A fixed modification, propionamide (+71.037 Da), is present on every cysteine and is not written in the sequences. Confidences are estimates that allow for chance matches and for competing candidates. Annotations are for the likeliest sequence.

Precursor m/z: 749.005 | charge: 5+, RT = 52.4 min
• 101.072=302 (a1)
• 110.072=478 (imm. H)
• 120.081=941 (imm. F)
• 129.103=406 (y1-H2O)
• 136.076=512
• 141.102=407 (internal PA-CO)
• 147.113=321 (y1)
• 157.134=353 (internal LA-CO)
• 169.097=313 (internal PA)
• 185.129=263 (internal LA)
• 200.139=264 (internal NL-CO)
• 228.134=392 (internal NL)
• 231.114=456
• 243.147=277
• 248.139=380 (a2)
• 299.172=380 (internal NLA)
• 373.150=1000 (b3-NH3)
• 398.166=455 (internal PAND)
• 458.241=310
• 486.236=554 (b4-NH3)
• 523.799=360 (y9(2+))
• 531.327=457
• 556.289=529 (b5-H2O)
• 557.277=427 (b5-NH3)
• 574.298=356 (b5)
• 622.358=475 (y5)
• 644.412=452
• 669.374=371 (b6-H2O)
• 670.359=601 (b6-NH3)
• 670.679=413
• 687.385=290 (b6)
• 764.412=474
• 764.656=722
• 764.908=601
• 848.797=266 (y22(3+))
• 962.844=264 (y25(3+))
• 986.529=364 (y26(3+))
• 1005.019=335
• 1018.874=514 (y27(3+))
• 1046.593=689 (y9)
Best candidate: QFNLALPANDLESLRPHVQITHAEPDLVSFLQK (80%); else QFNLALPADELEALRPHVQITHAEPDLVSFLQK picked at isotope +1 (10%)

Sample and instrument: Digestion of the proteins employed trypsin. The mass spectrometer was Q Exactive.